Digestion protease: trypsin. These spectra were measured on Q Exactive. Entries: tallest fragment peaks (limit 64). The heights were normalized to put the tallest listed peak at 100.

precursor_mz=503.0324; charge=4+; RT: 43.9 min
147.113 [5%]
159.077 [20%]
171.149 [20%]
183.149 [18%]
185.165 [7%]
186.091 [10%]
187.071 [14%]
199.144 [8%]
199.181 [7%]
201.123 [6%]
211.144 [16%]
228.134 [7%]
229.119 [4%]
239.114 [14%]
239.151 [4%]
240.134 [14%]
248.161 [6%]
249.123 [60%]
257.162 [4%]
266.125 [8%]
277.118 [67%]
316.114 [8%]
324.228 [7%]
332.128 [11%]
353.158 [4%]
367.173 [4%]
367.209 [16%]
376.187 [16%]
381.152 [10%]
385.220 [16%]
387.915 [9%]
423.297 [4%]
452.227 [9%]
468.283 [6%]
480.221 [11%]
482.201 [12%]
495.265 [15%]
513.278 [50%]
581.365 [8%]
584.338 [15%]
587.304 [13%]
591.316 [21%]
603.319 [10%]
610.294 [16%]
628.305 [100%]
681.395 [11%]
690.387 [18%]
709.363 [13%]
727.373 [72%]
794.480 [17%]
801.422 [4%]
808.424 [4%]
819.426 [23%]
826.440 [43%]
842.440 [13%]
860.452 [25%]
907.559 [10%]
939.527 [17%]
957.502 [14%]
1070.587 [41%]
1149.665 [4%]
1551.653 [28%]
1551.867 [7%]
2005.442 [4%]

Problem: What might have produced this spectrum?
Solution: FEVVQKEPLIVVDGAHTK
Estimated confidence: 99%

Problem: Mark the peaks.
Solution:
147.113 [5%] y1
159.077 [20%] unknown
171.149 [20%] int VV-28
183.149 [18%] int PL-28
185.165 [7%] unknown
186.091 [10%] unknown
187.071 [14%] unknown
199.144 [8%] int VV
199.181 [7%] unknown
201.123 [6%] int EV-28
211.144 [16%] int PL
228.134 [7%] int VQ
229.119 [4%] int EV
239.114 [14%] int HT
239.151 [4%] unknown
240.134 [14%] unknown
248.161 [6%] y2
249.123 [60%] a2
257.162 [4%] int QK
266.125 [8%] int GAH
277.118 [67%] b2
316.114 [8%] unknown
324.228 [7%] int PLI
332.128 [11%] unknown
353.158 [4%] unknown
367.173 [4%] int GAHT
367.209 [16%] y3-18
376.187 [16%] b3
381.152 [10%] int DGAH
385.220 [16%] y3
387.915 [9%] unknown
423.297 [4%] int PLIV
452.227 [9%] unknown
468.283 [6%] int KEPL
480.221 [11%] unknown
482.201 [12%] unknown
495.265 [15%] y5-18
513.278 [50%] y5
581.365 [8%] unknown
584.338 [15%] unknown
587.304 [13%] unknown
591.316 [21%] unknown
603.319 [10%] b5
610.294 [16%] y6-18
628.305 [100%] y6
681.395 [11%] unknown
690.387 [18%] unknown
709.363 [13%] y7-18
727.373 [72%] y7
794.480 [17%] unknown
801.422 [4%] unknown
808.424 [4%] y8-18
819.426 [23%] unknown
826.440 [43%] y8
842.440 [13%] b7-18
860.452 [25%] b7
907.559 [10%] unknown
939.527 [17%] y9
957.502 [14%] b8
1070.587 [41%] b9
1149.665 [4%] y11
1551.653 [28%] unknown
1551.867 [7%] unknown
2005.442 [4%] unknown

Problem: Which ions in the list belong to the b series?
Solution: b2, b3, b5, b7, b8 and b9.

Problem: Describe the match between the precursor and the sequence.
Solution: With a calculated m/z of 503.0321, the error comes to +0.6 ppm.

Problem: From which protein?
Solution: Dihydrofolate synthase/folylpolyglutamate synthase (FUT82_04600, A0AAE6ISB3, Treponema phagedenis), residues 312 to 329; it is shared, with other genes numbering 1.

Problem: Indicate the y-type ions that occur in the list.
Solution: y1, y2, y3, y5, y6, y7, y8, y9 and y11.